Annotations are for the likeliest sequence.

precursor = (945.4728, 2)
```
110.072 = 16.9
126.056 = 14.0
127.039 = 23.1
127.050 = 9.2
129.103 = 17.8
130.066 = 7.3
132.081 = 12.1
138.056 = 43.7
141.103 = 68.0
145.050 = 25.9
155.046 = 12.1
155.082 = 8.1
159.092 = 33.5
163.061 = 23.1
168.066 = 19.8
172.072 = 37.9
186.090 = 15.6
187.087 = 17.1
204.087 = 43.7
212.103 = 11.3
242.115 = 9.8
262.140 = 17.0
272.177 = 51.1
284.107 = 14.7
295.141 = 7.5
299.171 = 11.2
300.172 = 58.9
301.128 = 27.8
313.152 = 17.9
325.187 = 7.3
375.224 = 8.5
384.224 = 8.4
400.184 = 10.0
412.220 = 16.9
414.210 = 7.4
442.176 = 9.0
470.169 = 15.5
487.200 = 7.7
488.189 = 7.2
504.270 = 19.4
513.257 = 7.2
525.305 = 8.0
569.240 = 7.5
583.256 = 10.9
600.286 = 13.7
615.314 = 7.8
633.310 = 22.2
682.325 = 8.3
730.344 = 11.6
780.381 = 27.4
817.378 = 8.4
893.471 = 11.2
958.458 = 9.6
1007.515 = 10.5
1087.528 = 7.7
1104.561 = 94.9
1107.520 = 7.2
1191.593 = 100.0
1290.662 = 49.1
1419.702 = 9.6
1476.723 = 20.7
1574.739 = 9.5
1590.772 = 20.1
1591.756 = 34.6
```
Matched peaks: y2 +DK (262.14), y3 +I (375.22), y4 +E (504.27), y5 +E (633.31), y6 +F (780.38), y7 +L (893.47), y8 +N (1007.52), y9 +P (1104.56), y10 +S (1191.59), y11 +V (1290.66), y12 +E (1419.70), y13 +G (1476.72), y14 +N (1590.77), b2 +IW (300.17), b3 +N (414.21), b5 +GE (600.29), y1-H2O (129.10), y9-NH3 (1087.53), b5-NH3 (583.26), b6-NH3 (682.33), a2 (272.18), int. NG (172.07), int. PN (212.10), int. WN (301.13), int. PNL (325.19), int. NGEV (400.18), int. SPNL (412.22), int. PNLFEE (730.34), immonium W (159.09)
Top candidate: IWNGEVSPNLFEEIDK
Reliability: very high
Alternative assignments: none
Bond coverage: 13 of 15
Measured neutral mass: 1888.931 Da

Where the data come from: Source organism: Homo sapiens. Fragmentation technique: HCD.